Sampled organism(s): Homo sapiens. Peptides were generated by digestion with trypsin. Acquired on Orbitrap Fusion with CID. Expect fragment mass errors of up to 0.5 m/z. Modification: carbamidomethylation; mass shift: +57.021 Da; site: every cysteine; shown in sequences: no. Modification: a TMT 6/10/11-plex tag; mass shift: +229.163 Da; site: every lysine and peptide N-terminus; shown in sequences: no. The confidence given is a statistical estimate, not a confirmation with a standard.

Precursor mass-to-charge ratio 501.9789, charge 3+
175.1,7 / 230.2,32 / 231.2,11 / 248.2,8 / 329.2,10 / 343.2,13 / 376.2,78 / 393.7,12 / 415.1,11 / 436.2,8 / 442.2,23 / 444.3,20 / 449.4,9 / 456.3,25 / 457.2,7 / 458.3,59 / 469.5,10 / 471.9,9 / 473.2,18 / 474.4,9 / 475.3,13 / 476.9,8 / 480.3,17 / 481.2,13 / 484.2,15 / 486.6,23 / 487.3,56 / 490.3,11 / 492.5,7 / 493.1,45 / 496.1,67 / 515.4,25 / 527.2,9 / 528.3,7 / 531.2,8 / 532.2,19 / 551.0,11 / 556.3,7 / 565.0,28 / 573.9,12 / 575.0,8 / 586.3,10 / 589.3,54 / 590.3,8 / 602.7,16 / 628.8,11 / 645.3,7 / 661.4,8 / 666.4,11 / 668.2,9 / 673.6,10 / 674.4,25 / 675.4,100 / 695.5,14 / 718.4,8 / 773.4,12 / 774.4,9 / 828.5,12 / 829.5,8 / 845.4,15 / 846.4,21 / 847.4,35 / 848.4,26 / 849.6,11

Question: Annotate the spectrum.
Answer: 376.2 is y1 +K; 475.3 is y2 +V; 532.2 is y3 +G; 589.3 is y4 +G; 718.4 is y5 +E; 586.3 is b3 +RVT; 343.2 is b4(2+) +V; 393.7 is b5(2+) +T; 458.3 is b6(2+) +E; 487.3 is b7(2+) +G; 565.0 is b9(2+) +GV; 515.4 is b8(2+) or y3-NH3; 496.1 is precursor-H2O(3+); 590.3 is y4 isotope

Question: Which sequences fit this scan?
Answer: {"RVTVTEGGVK": "99%"}

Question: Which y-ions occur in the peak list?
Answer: y1, y2, y3, y4 and y5.

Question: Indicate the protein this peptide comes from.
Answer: RNA 2'-O-methyltransferase FBLL1 (FBLL1, A6NHQ2), residues 134 to 143.